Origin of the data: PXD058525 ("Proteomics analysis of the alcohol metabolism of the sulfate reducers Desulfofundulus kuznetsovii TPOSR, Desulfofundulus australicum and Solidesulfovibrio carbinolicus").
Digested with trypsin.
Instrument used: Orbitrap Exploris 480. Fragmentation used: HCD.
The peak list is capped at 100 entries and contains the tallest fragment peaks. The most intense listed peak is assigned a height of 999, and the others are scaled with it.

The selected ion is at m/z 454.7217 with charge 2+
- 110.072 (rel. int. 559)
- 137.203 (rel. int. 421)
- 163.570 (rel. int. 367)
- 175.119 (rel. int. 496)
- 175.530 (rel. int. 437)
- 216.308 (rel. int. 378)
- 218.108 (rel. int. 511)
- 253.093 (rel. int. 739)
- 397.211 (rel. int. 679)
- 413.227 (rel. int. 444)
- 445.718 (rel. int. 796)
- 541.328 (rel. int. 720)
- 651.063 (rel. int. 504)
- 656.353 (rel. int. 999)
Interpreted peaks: imm H = 110.072, y1 = 175.119, b2 = 253.093, y6^2 = 397.211, y3 = 413.227, p-H2O^2 = 445.718, y4 = 541.328, y5 = 656.353
Best candidate: DHDKHTR, 99%
Modifications: none
Chemical formula: C36H57N15O13
Calculated monoisotopic mass: 907.4260 Da
Error: +3.1 ppm
Bonds covered: 5 of 6
Source protein: Chemotaxis protein CheW (C3Y92_09935, A0A4P6HLF8)
Position in protein: 77-83
Observed mass: 907.429 Da
Order taken from the database: H5-T6